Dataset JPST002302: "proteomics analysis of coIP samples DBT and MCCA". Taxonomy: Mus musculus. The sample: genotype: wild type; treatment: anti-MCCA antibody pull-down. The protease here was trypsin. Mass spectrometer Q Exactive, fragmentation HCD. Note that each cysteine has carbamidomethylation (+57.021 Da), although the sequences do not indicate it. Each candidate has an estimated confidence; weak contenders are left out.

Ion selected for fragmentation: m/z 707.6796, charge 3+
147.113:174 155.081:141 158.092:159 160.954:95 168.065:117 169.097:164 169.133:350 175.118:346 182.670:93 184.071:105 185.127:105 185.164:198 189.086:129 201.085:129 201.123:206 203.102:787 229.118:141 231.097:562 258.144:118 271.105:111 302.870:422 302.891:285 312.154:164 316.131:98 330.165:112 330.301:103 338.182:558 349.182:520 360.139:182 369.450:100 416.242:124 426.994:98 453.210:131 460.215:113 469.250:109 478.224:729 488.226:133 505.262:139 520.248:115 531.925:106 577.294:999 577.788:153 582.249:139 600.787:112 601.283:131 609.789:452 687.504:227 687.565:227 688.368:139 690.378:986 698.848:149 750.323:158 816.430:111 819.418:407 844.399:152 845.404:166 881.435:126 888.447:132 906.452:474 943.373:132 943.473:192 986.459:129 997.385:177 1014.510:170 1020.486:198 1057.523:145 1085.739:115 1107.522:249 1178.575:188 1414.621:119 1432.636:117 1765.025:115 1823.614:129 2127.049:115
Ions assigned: y1 at 175.12, y3 at 349.18, y4 at 478.22, y5 at 577.29, y6 at 690.38, y7 at 819.42, y8 at 906.45, y9 at 1020.49, y10 at 1107.52, y11 at 1178.58, y16^2 at 881.44, b2 at 231.10, b3 at 360.14, b7 at 844.40, b8 at 943.47, b9 at 1014.51, y1-17 at 158.09, y4-18 at 460.22, y8-18 at 888.45, b13-17 at 1414.62, a2 at 203.10, internal EV-28 at 201.12, internal EV at 229.12, internal KE at 258.14, internal SEL-18 at 312.15, internal SEL at 330.17
Possible peptides:
* TEELNKEVASNSELVQ(deam)SSR | 99%
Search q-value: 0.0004
Protein match: Keratin, type I cytoskeletal 16 (KRT16, P08779)
Species: Homo sapiens
Observed mass: 2120.017 Da
Order taken from the database: T1-E2, L4-E7